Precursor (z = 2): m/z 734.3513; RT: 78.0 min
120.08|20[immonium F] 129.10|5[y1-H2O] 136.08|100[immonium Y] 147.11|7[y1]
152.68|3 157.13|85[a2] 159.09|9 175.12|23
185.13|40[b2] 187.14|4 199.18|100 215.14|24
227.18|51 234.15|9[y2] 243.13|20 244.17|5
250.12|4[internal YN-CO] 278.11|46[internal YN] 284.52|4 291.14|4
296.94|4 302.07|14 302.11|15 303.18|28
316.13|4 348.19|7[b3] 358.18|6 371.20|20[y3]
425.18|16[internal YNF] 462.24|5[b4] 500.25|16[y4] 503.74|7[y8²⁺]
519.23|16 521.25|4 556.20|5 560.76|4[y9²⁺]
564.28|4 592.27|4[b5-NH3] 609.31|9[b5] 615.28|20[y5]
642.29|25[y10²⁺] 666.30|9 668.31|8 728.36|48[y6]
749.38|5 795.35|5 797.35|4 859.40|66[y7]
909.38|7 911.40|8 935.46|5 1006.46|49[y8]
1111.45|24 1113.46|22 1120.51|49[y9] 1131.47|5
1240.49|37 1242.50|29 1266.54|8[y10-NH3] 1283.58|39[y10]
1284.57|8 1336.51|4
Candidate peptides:
- AIYNFMLDEHSK - almost certain, 99%
Modified residues: none
Elemental formula: C66H98N16O20S
Mass error: +1.1 ppm
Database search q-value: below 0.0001
Species: Liquorilactobacillus hordei
Stretches of unproven order: A1-I2

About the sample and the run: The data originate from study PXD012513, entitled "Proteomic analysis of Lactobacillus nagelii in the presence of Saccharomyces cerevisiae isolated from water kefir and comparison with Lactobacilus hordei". Experimental condition: organism: Liquorilactobacillus hordei; strain: TMW 1.1822; material: whole culture cells; treatment: none (single culture); time: 10 hour; medium: water kefir medium. The enzyme used for digestion was trypsin. Data were collected with HCD fragmentation on Q Exactive HF.